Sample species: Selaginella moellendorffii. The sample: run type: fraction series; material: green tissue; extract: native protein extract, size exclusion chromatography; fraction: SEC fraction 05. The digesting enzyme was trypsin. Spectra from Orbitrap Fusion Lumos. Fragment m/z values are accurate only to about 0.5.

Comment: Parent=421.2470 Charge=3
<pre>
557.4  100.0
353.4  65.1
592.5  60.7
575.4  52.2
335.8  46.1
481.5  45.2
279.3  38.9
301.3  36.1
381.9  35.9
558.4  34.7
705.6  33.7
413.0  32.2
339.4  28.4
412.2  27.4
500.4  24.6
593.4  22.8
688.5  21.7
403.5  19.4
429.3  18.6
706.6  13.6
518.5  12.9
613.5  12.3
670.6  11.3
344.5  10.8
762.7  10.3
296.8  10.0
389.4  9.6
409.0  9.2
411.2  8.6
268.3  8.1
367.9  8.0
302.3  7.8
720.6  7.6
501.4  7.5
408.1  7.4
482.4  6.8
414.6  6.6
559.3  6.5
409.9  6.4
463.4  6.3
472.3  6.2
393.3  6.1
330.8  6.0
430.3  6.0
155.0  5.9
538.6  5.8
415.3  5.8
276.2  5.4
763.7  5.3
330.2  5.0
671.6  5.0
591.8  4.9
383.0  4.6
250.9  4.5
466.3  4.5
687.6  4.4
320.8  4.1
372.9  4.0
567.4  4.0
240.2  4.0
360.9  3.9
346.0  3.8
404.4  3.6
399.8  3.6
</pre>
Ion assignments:
y3+ +PGK 301.3
y4+ +Q 429.3
y5+ +A 500.4
y6+ +G 557.4
y6++ 279.3
y7+ +L 670.6
y7++ 335.8
b4+ 463.4
b5+ +E 592.5
b5++ 296.8
b6+ +L 705.6
b6++ 353.4
b7+ +G 762.7
b7++ 381.9
b9++ +AQ 481.5
b6-H2O+ 687.6
b6-H2O++ 344.5
y4+ isotope 430.3
y5+ isotope 501.4
y6+ isotope 558.4
b5+ isotope 593.4
y7+ isotope 671.6
b6+ isotope 706.6
b7+ isotope 763.7
ID: LHVIELGAQPGK
Match confidence: very strong
Calculated mass: 1260.7190 Da
Matched intensity: 62%
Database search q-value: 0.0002
Observed mass: 1260.719 Da